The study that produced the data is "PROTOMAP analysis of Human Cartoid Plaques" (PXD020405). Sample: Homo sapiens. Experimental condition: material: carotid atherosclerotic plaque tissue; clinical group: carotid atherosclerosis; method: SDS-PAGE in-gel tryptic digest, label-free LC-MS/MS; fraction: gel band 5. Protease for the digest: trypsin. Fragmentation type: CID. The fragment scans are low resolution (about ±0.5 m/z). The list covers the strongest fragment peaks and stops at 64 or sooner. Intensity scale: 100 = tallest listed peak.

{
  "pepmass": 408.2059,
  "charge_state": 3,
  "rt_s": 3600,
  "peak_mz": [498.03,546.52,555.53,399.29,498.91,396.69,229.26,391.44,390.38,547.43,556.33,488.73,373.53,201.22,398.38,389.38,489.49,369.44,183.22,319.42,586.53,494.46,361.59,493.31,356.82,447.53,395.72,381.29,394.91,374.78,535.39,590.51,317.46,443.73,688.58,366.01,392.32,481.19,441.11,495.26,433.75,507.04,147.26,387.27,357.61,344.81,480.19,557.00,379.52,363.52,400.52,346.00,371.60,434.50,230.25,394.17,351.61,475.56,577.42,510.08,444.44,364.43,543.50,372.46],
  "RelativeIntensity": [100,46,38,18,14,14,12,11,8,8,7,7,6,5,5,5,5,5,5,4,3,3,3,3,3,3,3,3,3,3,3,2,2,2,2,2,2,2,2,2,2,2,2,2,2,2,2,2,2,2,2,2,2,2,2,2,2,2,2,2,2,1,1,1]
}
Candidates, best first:
  LDTRPFC[Propionamide]SGR (0.40)
  something else (0.60)
Precursor neutral mass: 1221.596 Da
Ions assigned: 319.42 y3 +SGR; 493.31 y4 +C[Propionamide]; 369.44 y6++ +PF; 447.53 y7++ +R; 498.03 y8++ +T; 555.53 y9++ +D; 229.26 b2 +LD; 546.52 y9-H2O++; 201.22 a2